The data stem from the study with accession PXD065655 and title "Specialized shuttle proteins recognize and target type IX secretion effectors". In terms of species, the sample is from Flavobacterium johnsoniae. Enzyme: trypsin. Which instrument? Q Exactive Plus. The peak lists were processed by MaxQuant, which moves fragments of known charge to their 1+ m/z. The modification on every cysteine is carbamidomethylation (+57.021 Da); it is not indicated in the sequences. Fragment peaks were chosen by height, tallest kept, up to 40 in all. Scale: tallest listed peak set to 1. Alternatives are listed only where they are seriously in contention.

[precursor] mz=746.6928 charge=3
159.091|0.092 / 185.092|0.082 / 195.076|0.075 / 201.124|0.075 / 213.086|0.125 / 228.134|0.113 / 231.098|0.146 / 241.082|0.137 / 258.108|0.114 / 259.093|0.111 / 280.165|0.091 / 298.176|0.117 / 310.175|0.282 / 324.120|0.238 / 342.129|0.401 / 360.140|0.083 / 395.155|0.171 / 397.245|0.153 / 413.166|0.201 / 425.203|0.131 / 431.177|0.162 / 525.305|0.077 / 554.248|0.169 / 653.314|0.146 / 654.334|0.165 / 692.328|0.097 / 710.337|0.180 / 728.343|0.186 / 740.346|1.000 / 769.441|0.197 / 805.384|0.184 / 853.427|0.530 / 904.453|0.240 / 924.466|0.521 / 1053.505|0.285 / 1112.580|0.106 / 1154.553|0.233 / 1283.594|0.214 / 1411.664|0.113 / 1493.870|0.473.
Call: EETAPSLVQETEAISVEDYK (prob. 99%)
Modified residues: none; Elemental formula: C96H152N22O39; Error: -1.0 ppm; Explained intensity: 77%; Bond coverage: 15 of 19; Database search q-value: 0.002; Source protein: Ribonucleoside-diphosphate reductase (SAMN05444388_11141, A0A1M5T9S9); Residues: 759-778
Ions assigned: 310.175 -> y2, 425.203 -> y3, 554.248 -> y4, 653.314 -> y5, 740.346 -> y6, 853.427 -> y7, 924.466 -> y8, 1053.505 -> y9, 1154.553 -> y10, 1283.594 -> y11, 1411.664 -> y12, 904.453 -> y16^2, 259.093 -> b2, 360.140 -> b3, 431.177 -> b4, 728.343 -> b7, 241.082 -> b2-H2O, 342.129 -> b3-H2O, 413.166 -> b4-H2O, 710.337 -> b7-H2O, 231.098 -> a2, 185.092 -> internal PS, 201.124 -> internal SL, 228.134 -> internal VQ, 258.108 -> internal QE, 280.165 -> internal PSL-H2O, 298.176 -> internal PSL, 397.245 -> internal PSLV, 525.305 -> internal PSLVQ